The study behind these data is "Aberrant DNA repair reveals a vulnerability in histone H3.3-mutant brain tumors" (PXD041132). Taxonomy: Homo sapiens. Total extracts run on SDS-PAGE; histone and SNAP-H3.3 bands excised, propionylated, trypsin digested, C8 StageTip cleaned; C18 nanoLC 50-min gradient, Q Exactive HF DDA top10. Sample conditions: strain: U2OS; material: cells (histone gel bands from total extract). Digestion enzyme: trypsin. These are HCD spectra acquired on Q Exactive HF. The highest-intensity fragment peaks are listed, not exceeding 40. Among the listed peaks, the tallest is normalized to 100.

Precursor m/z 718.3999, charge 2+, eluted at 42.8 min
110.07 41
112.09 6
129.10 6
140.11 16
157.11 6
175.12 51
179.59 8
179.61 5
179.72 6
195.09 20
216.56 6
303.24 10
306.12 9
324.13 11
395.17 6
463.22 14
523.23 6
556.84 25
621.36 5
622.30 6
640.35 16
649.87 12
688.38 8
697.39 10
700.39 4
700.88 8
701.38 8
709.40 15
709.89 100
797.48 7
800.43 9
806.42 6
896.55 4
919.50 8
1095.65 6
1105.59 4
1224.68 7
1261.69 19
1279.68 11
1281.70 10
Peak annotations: imm(H) 110.07 | imm(R-NH3) 112.09 | y1-H2O 157.11 | y1 175.12 | b2 195.09 | b3-H2O 306.12 | b3 324.13 | b4 395.17 | b5 523.23 | y8++ 556.84 | y9++ 621.36 | b6 622.30 | y10++ 649.87 | p-H2O++ 709.40 | p-NH3++ 709.89 | y5-NH3 797.48 | b7 806.42 | y6-NH3 896.55 | b8 919.50 | y8-NH3 1095.65 | b9 1105.59 | y9-NH3 1224.68 | b10 1261.69 | y10-NH3 1281.70
Sequence: HGEAQVK(+56.03)IWRR [90%]
Mods: propionylation on K7
Theoretical neutral mass: 1434.7844 Da
Explained intensity: 73%
Bond coverage: 10 of 10
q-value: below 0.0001
Neutral mass: 1434.785 Da